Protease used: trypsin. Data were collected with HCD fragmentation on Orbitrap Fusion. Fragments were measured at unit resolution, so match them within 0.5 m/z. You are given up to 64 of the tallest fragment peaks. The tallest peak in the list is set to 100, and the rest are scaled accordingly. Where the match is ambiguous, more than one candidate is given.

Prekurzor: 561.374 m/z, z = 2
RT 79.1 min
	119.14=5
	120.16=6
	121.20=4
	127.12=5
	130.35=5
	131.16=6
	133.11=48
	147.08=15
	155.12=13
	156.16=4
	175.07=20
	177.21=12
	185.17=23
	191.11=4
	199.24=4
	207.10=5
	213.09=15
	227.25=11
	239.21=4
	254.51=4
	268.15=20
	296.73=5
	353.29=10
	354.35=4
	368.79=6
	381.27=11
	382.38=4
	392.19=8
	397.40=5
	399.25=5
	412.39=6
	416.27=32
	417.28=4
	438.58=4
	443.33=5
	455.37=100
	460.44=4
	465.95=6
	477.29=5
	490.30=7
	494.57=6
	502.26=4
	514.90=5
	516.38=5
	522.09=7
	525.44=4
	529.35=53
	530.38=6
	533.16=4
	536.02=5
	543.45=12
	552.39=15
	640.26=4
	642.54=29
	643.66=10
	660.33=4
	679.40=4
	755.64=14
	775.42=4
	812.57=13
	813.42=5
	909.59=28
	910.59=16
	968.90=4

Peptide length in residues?
Residue count: 11.

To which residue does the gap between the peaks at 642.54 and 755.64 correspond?
Between the peaks lies a gap of 113.10, matching leucine or isoleucine (L/I), for which the residue mass is 113.08.

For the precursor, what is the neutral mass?
The calculation (m/z − 1.00728) × 2 returns 1120.733 Da.

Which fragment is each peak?
- 175.07: y1+
- 416.27: y4+
- 529.35: y5+
- 642.54: y6+
- 755.64: y7+
- 812.57: y8+
- 909.59: y9+
- 455.37: y9++
- 213.09: b2+
- 399.25: y4-NH3+
- 185.17: a2+
- 552.39: precursor-H2O++
- 417.28: y4+ isotope
- 530.38: y5+ isotope
- 643.66: y6+ isotope
- 813.42: y8+ isotope
- 910.59: y9+ isotope

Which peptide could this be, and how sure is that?
IVPGLIIGALR (prob. 99%)